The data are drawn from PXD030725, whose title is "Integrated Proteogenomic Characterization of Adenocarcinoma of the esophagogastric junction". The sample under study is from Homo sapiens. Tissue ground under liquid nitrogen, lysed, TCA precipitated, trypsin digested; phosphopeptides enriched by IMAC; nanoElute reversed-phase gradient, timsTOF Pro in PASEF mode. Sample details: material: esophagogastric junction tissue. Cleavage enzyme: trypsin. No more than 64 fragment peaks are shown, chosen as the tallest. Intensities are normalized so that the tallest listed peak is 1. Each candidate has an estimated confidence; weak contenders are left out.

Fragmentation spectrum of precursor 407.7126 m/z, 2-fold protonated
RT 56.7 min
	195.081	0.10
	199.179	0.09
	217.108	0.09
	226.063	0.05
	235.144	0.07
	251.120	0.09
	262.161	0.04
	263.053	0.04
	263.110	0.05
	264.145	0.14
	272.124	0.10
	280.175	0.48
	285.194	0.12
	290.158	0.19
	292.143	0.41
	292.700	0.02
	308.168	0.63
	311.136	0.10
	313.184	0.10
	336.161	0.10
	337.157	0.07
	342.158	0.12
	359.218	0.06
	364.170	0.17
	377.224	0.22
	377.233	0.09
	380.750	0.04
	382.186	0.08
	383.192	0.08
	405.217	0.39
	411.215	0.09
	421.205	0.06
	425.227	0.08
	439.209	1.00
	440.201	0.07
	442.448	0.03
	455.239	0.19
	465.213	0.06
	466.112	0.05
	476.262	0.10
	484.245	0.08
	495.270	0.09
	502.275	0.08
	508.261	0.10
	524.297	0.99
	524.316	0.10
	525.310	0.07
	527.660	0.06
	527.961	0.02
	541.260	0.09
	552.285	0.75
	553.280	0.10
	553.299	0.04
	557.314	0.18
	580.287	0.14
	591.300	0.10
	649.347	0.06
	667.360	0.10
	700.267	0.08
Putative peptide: FPHGIPF, 0.95
Modified residues: none
Formula: C42H55N9O8
Calculated monoisotopic mass: 813.4174 Da
Bonds covered: 5 of 6
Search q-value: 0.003
Organism: Homo sapiens
Precursor neutral mass: 813.411 Da
Residues whose order the peaks leave open: P2-H3
Peak labels:
	195.081	0.10 (unassigned)
	199.179	0.09 (unassigned)
	217.108	0.09 (unassigned)
	226.063	0.05 (unassigned)
	235.144	0.07 (unassigned)
	251.120	0.09 (unassigned)
	262.161	0.04 (unassigned)
	263.053	0.04 (unassigned)
	263.110	0.05 (unassigned)
	264.145	0.14 (unassigned)
	272.124	0.10 (unassigned)
	280.175	0.48 (unassigned)
	285.194	0.12 (unassigned)
	290.158	0.19 (unassigned)
	292.143	0.41 (int(PHG))
	292.700	0.02 (unassigned)
	308.168	0.63 (unassigned)
	311.136	0.10 (unassigned)
	313.184	0.10 (unassigned)
	336.161	0.10 (unassigned)
	337.157	0.07 (unassigned)
	342.158	0.12 (unassigned)
	359.218	0.06 (unassigned)
	364.170	0.17 (b3-H2O)
	377.224	0.22 (unassigned)
	377.233	0.09 (unassigned)
	380.750	0.04 (unassigned)
	382.186	0.08 (b3)
	383.192	0.08 (unassigned)
	405.217	0.39 (unassigned)
	411.215	0.09 (a4)
	421.205	0.06 (b4-H2O)
	425.227	0.08 (unassigned)
	439.209	1.00 (b4)
	440.201	0.07 (unassigned)
	442.448	0.03 (unassigned)
	455.239	0.19 (unassigned)
	465.213	0.06 (unassigned)
	466.112	0.05 (unassigned)
	476.262	0.10 (unassigned)
	484.245	0.08 (unassigned)
	495.270	0.09 (unassigned)
	502.275	0.08 (int(PHGIP))
	508.261	0.10 (unassigned)
	524.297	0.99 (a5)
	524.316	0.10 (unassigned)
	525.310	0.07 (unassigned)
	527.660	0.06 (unassigned)
	527.961	0.02 (unassigned)
	541.260	0.09 (unassigned)
	552.285	0.75 (b5)
	553.280	0.10 (unassigned)
	553.299	0.04 (unassigned)
	557.314	0.18 (unassigned)
	580.287	0.14 (unassigned)
	591.300	0.10 (unassigned)
	649.347	0.06 (b6)
	667.360	0.10 (y6)
	700.267	0.08 (unassigned)